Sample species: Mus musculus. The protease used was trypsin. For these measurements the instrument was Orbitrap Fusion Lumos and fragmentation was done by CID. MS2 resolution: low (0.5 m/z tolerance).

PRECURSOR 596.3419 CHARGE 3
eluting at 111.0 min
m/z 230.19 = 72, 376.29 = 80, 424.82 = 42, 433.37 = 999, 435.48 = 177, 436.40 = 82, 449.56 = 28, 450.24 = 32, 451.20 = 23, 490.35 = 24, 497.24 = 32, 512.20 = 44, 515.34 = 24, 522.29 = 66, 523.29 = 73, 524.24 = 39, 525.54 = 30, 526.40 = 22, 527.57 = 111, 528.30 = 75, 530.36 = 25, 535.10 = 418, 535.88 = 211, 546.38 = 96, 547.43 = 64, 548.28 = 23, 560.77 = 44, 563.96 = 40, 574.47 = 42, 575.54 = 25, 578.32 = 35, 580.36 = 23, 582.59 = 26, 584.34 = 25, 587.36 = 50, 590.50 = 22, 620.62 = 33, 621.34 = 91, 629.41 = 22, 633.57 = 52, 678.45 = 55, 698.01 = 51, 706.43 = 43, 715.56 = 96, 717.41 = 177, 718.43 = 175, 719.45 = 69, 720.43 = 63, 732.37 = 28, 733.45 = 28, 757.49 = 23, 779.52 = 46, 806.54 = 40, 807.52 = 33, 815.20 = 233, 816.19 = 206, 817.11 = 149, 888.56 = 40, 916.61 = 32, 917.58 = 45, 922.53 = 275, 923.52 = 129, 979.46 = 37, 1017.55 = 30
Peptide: (+229.16)-YEVVSDGLYRK(+229.16) (confident, 99%)
PTMs: a TMT 6/10/11-plex tag on the N-terminus and a TMT 6/10/11-plex tag on K11
Calculated monoisotopic mass: 1786.0031 Da
Share of listed intensity explained: 33%
Backbone bonds with an ion: 5 of 10
Protein: Obscurin (Obscn, A2AAJ9)
Species: Mus musculus
Order not fixed by the main ion series: Y1-E2, V4-D6, L8-R10
Assignments: 376.29 is y1; 433.37 is y5 2+; 633.57 is y9 2+; 522.29 is b2; 621.34 is b3; 922.53 is b6; 979.46 is b7; 706.43 is b10 2+; 515.34 is y2-NH3; 678.45 is y3-NH3; 923.52 is b6 isotope